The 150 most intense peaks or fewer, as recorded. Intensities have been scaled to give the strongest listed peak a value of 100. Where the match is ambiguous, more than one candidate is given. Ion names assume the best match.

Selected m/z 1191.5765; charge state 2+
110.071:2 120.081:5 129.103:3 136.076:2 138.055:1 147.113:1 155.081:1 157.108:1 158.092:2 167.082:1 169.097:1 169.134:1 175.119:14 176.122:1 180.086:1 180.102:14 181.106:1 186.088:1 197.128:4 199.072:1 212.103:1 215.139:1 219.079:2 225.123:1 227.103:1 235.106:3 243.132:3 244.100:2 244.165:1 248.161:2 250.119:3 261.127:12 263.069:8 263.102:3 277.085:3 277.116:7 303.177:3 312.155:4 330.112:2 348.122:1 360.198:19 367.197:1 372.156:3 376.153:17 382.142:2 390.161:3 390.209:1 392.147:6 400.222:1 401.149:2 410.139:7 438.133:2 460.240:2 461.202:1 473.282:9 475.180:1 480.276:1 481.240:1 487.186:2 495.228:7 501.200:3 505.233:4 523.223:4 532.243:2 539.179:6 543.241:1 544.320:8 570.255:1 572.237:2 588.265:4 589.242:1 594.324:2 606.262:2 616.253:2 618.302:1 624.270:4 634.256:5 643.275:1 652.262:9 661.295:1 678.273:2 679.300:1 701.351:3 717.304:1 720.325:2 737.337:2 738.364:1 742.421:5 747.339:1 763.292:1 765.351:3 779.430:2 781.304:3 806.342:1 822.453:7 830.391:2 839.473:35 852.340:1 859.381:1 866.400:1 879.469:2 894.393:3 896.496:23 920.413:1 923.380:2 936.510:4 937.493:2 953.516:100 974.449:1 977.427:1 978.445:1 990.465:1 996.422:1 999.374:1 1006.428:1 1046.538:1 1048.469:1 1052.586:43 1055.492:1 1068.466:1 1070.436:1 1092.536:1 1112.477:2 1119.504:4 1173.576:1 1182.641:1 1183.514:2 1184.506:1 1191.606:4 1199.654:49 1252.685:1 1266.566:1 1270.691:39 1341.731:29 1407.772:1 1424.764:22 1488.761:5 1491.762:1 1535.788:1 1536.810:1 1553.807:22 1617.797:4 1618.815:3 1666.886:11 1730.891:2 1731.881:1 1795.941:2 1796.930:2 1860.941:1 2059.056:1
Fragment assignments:
m/z 175.119: y(1)
m/z 303.177: y(2)
m/z 360.198: y(3)
m/z 473.282: y(4)
m/z 544.320: y(5)
m/z 742.421: y(7)
m/z 839.473: y(8)
m/z 896.496: y(9)
m/z 953.516: y(10)
m/z 1052.586: y(11)
m/z 1199.654: y(12)
m/z 1270.691: y(13)
m/z 1341.731: y(14)
m/z 1488.761: y(15)
m/z 1617.797: y(16)
m/z 1730.891: y(17)
m/z 261.127: b(2)
m/z 376.153: b(3)
m/z 523.223: b(4)
m/z 652.262: b(5)
m/z 765.351: b(6)
m/z 894.393: b(7)
m/z 1183.514: b(10)
m/z 157.108: y(1)-H2O
m/z 158.092: y(1)-NH3
m/z 822.453: y(8)-NH3
m/z 879.469: y(9)-NH3
m/z 1252.685: y(13)-H2O
m/z 1424.764: y(15)-CH4SO
m/z 1553.807: y(16)-CH4SO
m/z 1666.886: y(17)-CH4SO
m/z 1795.941: y(18)-CH4SO
m/z 197.128: b(2)-CH4SO
m/z 312.155: b(3)-CH4SO
m/z 588.265: b(5)-CH4SO
m/z 634.256: b(5)-H2O
m/z 701.351: b(6)-CH4SO
m/z 747.339: b(6)-H2O
m/z 830.391: b(7)-CH4SO
m/z 977.427: b(8)-CH4SO
m/z 1048.469: b(9)-CH4SO
m/z 1119.504: b(10)-CH4SO
m/z 1266.566: b(11)-CH4SO
m/z 495.228: a(4)
m/z 624.270: a(5)
m/z 866.400: a(7)
m/z 155.081: internal-GP
m/z 186.088: internal-GQ
m/z 212.103: internal-GGP
m/z 215.139: internal-EL-CO
m/z 219.079: internal-M[Oxidation]A
m/z 225.123: internal-EL-H2O
m/z 235.106: internal-DF-CO
m/z 243.132: internal-EL
m/z 263.069: internal-M[Oxidation]D
m/z 263.102: internal-DF
m/z 277.085: internal-EM[Oxidation]
m/z 330.112: internal-EM[Oxidation]A-H2O
m/z 348.122: internal-EM[Oxidation]A
m/z 367.197: internal-PPTA
m/z 392.147: internal-DFE
m/z 410.139: internal-M[Oxidation]DF
m/z 505.233: internal-DFEL
m/z 539.179: internal-M[Oxidation]DFE
m/z 120.081: immonium F
m/z 176.122: y(1) isotope
m/z 1731.881: y(17) isotope
m/z 1796.930: y(18)-CH4SO isotope
Potential peptides: {"LM[Oxidation]DFELEM[Oxidation]AAFVGGPPTALGQR": "very strong, 99%"}
Chemical formula: C105H164N26O33S2
Calculated mass: 2381.1396 Da

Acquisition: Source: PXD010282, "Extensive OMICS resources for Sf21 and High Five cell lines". Species listed for the study: Spodoptera frugiperda and Trichoplusia ni. Sample details: strain: Sf21; material: cells; extract: tryptic peptides, high pH reversed-phase prefractionated; method: MaxQuant Andromeda peak list, HCD FTMS. Protein cleavage by trypsin. Note that fragments of known charge are reported as if singly charged.